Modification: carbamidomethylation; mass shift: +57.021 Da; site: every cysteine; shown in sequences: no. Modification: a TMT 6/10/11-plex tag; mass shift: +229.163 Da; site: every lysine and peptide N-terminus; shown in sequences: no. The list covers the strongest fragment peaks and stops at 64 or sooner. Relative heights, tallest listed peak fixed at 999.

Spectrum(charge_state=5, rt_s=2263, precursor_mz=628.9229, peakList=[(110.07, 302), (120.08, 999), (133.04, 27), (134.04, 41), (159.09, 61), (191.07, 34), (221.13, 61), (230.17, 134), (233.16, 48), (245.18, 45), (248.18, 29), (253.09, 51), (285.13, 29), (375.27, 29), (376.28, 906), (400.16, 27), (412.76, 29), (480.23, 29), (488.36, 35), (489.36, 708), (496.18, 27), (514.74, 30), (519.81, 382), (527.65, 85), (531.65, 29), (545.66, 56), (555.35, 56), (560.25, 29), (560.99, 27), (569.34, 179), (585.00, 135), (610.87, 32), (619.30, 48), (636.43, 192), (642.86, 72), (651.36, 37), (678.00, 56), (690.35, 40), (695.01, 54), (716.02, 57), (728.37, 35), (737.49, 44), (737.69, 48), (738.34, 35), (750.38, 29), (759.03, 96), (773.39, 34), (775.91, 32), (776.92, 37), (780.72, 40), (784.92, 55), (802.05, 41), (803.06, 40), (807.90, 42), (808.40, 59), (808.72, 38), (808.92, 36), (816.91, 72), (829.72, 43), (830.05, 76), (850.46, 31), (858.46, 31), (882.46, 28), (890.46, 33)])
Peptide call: LVRPEVDVM(+15.99)CTAFH(+15.99)DNEETFLK (confidence 65%)
Precursor neutral mass: 3139.578 Da
Interpreted peaks:
y1: 376.28
y2: 489.36
y2^2+: 245.18
y3: 636.43
b5^2+: 412.76
b7^2+: 519.81
b8^2+: 569.34
b9^2+: 642.86
b11^2+: 773.39
b12^2+: 808.92
b13^2+: 882.46
b15^3+: 678.00
b16^3+: 716.02
b17^3+: 759.03
b18^3+: 802.05
immonium H: 110.07
immonium F: 120.08
immonium C(cam): 133.04
whole tag: 230.17

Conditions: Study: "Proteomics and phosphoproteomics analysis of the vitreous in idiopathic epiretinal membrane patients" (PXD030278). The biological material was derived from Homo sapiens. The sample: material: vitreous humor. The proteins had been digested by trypsin. Fragmentation by HCD; spectra measured on Orbitrap Exploris 480.